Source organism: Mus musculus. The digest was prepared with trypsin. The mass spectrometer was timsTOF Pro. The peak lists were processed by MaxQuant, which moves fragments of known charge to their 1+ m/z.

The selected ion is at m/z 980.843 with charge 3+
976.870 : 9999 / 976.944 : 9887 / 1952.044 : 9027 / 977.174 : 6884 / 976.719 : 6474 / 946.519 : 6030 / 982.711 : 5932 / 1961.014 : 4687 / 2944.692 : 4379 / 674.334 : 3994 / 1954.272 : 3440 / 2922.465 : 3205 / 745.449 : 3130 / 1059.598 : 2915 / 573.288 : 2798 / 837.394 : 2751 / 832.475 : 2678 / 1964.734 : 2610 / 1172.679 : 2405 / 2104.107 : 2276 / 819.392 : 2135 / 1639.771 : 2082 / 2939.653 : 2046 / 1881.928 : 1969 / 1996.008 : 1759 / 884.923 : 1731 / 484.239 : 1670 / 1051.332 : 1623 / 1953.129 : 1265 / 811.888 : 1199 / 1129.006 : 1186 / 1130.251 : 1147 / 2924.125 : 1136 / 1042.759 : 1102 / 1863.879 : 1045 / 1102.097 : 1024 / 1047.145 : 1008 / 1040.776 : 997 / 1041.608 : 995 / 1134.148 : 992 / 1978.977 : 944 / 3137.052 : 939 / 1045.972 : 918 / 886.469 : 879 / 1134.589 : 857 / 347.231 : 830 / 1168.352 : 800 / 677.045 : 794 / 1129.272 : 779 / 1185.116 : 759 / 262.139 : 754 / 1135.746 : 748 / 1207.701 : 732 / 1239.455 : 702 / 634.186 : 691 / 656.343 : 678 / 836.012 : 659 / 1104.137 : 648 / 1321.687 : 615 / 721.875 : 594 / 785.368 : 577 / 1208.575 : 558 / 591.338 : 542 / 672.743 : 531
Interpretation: GLETTATYDPK(+86.04)TQEFILNSPTVTSIK 40%
Assignments:
946.519: y9
674.334: b7
745.449: y7
1059.598: y10
573.288: b6
837.394: b8
832.475: y8
1172.679: y11
2104.107: y18
819.392: b8-H2O
1881.928: b16
884.923: b15++
484.239: b5-H2O
1863.879: b16-H2O
1041.608: y10-H2O
347.231: y3